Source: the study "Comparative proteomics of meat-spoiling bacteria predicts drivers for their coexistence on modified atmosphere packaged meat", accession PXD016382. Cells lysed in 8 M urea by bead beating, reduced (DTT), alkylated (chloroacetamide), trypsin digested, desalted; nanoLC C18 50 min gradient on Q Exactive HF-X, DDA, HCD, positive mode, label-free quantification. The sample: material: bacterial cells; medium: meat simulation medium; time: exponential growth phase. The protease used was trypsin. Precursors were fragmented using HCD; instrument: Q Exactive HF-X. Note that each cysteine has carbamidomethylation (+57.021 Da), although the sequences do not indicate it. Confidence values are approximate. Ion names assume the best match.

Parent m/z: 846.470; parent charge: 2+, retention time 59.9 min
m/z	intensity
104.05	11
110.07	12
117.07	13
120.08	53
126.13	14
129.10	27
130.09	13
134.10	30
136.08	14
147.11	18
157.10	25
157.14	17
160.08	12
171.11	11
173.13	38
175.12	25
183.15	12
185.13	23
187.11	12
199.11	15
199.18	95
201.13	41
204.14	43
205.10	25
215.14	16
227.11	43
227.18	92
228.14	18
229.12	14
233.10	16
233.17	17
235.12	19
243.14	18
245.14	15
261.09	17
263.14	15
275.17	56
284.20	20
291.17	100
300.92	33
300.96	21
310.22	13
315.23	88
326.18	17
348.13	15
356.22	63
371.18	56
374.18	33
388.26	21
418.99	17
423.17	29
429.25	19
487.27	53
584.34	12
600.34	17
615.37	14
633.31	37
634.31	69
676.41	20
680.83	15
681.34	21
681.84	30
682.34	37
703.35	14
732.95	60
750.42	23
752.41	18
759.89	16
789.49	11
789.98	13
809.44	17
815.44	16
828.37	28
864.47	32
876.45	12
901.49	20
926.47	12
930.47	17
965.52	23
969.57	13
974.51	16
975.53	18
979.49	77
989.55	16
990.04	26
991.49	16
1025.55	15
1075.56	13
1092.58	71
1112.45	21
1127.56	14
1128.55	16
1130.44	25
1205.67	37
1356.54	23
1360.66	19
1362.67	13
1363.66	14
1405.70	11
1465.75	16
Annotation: {"104.05": "imm. M", "120.08": "imm. F", "129.10": "y(1)-H2O", "130.09": "y(1)-NH3", "147.11": "y(1)", "187.11": "y(2)-NH3", "199.18": "a(2)", "204.14": "y(2)", "227.18": "b(2)", "275.17": "y(3)", "356.22": "b(3)", "374.18": "internal IEM", "388.26": "y(4)", "487.27": "b(4)", "750.42": "y(8)", "864.47": "y(9)", "979.49": "y(10)", "1075.56": "y(11)-NH3", "1092.58": "y(11)", "1205.67": "y(12)", "1465.75": "y(14)"}
Match: LIEMLLDNGGTFIAGK - secure
Molecular formula: C76H126N18O23S
Calculated mass: 1690.8964 Da
Intensity explained: 32%
Bonds covered: 11 of 15
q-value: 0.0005
Protein's organism: Carnobacterium maltaromaticum
Observed mass: 1690.925 Da
Residues whose order the peaks leave open: G9-F12